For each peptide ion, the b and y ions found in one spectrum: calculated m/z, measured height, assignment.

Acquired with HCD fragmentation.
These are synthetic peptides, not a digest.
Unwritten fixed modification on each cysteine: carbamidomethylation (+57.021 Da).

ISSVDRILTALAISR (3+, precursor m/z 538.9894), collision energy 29
175.119 2 y1
201.123 11 b2
223.640 1 y4 2+
262.151 2 y2
280.182 1 y5 2+
288.155 1 b3
315.700 1 y6 2+
329.680 1 b6 2+
366.224 1 y7 2+
375.235 8 y3
386.222 1 b7 2+
442.764 1 b8 2+
446.272 19 y4
493.287 1 b9 2+
528.806 2 b10 2+
557.359 4 y10 2+
559.356 10 y5
585.348 1 b11 2+
614.872 7 y11 2+
630.393 7 y6
658.352 3 b6
664.406 9 y12 2+
707.922 81 y13 2+
720.925 1 b14 2+
731.441 12 y7
751.438 100 y14 2+
771.436 6 b7
844.525 1 y8
884.520 3 b8
957.609 1 y9
985.568 1 b9
1056.605 5 b10
1169.689 1 b11
1240.726 1 b12

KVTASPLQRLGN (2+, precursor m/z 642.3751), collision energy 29
133.061 4 y1
190.082 2 y2
228.171 25 b2
303.166 1 y3
329.218 10 b3
399.235 6 y7 2+
400.255 14 b4
442.751 6 y8 2+
478.270 1 y9 2+
487.287 22 b5
491.296 5 b9 2+
528.793 4 y10 2+
547.838 7 b10 2+
576.348 9 b11 2+
578.328 4 y11 2+
587.326 7 y5
697.424 2 b7
700.410 5 y6
797.463 89 y7
825.483 3 b8
884.495 46 y8
955.532 29 y9
1056.580 100 y10
1155.648 26 y11

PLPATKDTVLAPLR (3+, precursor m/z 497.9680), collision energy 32
175.119 18 y1
193.132 3 y3 2+
211.144 38 b2
228.650 1 y4 2+
285.192 2 y5 2+
288.203 3 y2
385.250 22 y7 2+
385.256 22 y3
456.293 25 y4
506.811 5 y9 2+
557.335 16 y10 2+
569.377 35 y5
592.854 8 y11 2+
641.380 100 y12 2+
668.445 6 y6
697.922 4 y13 2+
769.493 10 y7
884.520 21 y8
1012.615 5 y9
1113.663 5 y10
1184.700 2 y11

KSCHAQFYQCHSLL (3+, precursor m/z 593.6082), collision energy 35
132.102 100 y1
216.134 7 b2
245.186 33 y2
257.116 27 b4 2+
292.634 49 b5 2+
356.663 71 b6 2+
430.198 30 b7 2+
469.277 33 y4
511.729 10 b8 2+
513.224 52 b4
575.759 34 b9 2+
629.308 23 y5
655.774 18 b10 2+
712.320 21 b6
757.366 11 y6
859.388 21 b7
920.429 13 y7
1022.451 17 b8
1067.498 7 y8

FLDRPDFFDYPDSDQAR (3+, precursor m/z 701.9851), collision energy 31
175.119 10 y1
246.156 1 y2
261.160 5 b2
374.215 17 y3
376.187 1 b3
394.680 51 y7 2+
446.222 3 b7 2+
476.212 7 y8 2+
489.242 5 y4
519.756 2 b8 2+
532.288 6 b4
576.274 38 y5
577.269 9 b9 2+
629.341 1 b5
658.801 2 b10 2+
691.301 34 y6
744.367 17 b6
788.353 100 y7
864.884 1 y14 2+
891.436 17 b7
922.398 5 y15 2+
951.417 11 y8
978.940 2 y16 2+
1038.504 5 b8
1066.444 7 y9
1153.531 82 b9
1316.595 14 b10

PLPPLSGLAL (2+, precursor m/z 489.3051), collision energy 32
132.102 67 y1
203.139 55 y2
211.144 23 b2
308.197 32 b3
405.250 9 b4
662.387 100 b7
775.471 34 b8
846.508 11 b9

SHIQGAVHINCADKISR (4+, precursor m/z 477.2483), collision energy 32
175.119 22 y1
225.098 100 b2
252.169 7 y4 2+
262.151 23 y2
309.682 2 y5 2+
338.182 26 b3
375.235 48 y3
405.208 38 y10 3+
415.717 13 b8 2+
425.216 8 y7 2+
438.231 6 y11 3+
461.910 4 y12 3+
466.241 6 b4
480.917 6 y13 3+
482.237 24 y8 2+
503.330 30 y4
523.262 14 b5
523.604 6 y14 3+
529.281 15 b10 2+
538.779 32 y9 2+
561.298 14 y15 3+
594.299 27 b6
607.309 49 y10 2+
609.296 11 b11 2+
618.357 24 y5
656.843 11 y11 2+
689.394 11 y6
692.362 5 y12 2+
693.368 14 b7
702.328 7 b13 2+
720.872 45 y13 2+
784.902 9 y14 2+
830.427 2 b8
849.425 9 y7
943.511 3 b9
963.468 24 y8
1076.552 7 y9

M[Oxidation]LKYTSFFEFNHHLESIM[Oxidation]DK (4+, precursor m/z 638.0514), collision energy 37
147.113 91 y1
261.127 48 b2
262.140 100 y2
327.170 10 b5 2+
389.222 34 b3
409.175 84 y3
444.220 12 b7 2+
494.742 27 y8 2+
522.259 25 y4
552.285 34 b4
563.271 49 y9 2+
609.291 73 y5
620.293 29 y10 2+
653.333 48 b5
693.827 46 y11 2+
738.334 51 y6
740.365 81 b6
758.348 48 y12 2+
831.883 39 y13 2+
851.418 60 y7
887.433 38 b7
905.417 9 y14 2+
988.477 53 y8
1125.536 14 y9

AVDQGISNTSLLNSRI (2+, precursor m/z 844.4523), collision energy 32
171.113 16 b2
286.140 10 b3
288.203 3 y2
375.235 12 y3
414.198 10 b4
471.220 16 b5
489.278 27 y4
584.304 5 b6
602.362 24 y5
637.857 1 y12 2+
671.336 2 b7
701.886 1 y13 2+
715.446 12 y6
802.478 25 y7
903.526 21 y8
1017.569 27 y9
1104.601 100 y10
1217.685 15 y11
1274.706 38 y12
1402.765 3 y13
1517.792 5 y14

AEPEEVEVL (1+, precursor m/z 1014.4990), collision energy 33
132.102 10 y1
201.087 42 b2
231.170 17 y2
298.140 15 b3
360.213 6 y3
556.225 93 b5
655.293 100 b6
784.336 41 b7
814.419 24 y7
883.404 7 b8